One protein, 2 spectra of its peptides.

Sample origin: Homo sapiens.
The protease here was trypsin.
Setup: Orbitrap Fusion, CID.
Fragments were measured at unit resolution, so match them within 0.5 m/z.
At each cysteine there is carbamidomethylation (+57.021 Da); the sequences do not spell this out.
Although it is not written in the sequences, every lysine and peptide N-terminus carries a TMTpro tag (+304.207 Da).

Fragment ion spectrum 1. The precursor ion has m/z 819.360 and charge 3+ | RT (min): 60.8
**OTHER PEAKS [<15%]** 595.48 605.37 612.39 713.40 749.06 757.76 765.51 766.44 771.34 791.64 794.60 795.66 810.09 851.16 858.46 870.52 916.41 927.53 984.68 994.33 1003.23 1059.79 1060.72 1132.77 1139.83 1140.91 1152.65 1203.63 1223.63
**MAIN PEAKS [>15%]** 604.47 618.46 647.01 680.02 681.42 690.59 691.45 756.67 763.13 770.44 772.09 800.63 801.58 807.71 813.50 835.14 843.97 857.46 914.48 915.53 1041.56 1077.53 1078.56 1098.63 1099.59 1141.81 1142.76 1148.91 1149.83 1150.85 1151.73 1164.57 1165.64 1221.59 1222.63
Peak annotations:
ion	m/z
b3	612.39
b12++	618.46
b13++	647.01
y14++	680.02
b14-H2O++	681.42
b14++	690.59
y7	713.40
y17++	765.51
y8	770.44
y8 M+1	771.34
b15++	772.09
b16++	800.63
b6	813.50
b17-H2O++	835.14
b17++	843.97
y20++	851.16
y9	857.46
y9 M+1	858.46
b7	870.52
y10	914.48
y10 M+1	915.53
b8	927.53
b21++	1003.23
b10	1041.56
y11	1077.53
y11 M+1	1078.56
b11	1098.63
b11 M+1	1099.59
b24++	1141.81
y12	1164.57
y12 M+1	1165.64
y13	1221.59
y13 M+1	1222.63
Candidate: GSYGSGGGGGGHGSYGSGSSSGGYR (99%)

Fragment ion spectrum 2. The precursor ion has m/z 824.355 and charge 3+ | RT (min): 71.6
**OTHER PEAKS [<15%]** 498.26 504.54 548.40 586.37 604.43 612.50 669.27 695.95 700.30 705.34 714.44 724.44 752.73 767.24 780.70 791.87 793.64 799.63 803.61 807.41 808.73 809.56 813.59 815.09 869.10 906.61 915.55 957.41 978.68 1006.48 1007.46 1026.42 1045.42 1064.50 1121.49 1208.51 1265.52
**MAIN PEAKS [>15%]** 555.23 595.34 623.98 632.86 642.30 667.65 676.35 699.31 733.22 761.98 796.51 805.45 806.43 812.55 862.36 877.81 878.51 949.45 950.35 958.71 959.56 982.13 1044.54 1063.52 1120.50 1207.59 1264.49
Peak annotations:
ion	m/z
y7	498.26
y8	555.23
y17++ or b11++	632.86
y9	642.30
y10	699.31
y10 M+1	700.30
y18++	714.44
b15++	761.98
b16++	805.45
y11	862.36
b18-H2O++	906.61
b18++	915.55
y12	949.45
b8	957.41
y13	1006.48
y13 M+1	1007.46
b9	1044.54
b9 M+1	1045.42
y14	1063.52
y14 M+1	1064.50
y15	1120.50
y15 M+1	1121.49
b10 or y16	1207.59
y17	1264.49
y17 M+1	1265.52
Candidate: GSYGSGGSSYGSGGGSYGSGGGGGGHG (99%)

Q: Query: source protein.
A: Keratin, type II cytoskeletal 1 (KRT1, P04264).

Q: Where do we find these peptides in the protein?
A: GSYGSGGSSYGSGGGSYGSGGGGGGHG (550-576), GSYGSGGGGGGHGSYGSGSSSGGYR (564-588).

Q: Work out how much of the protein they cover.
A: Covered residues: 39/644 (6%).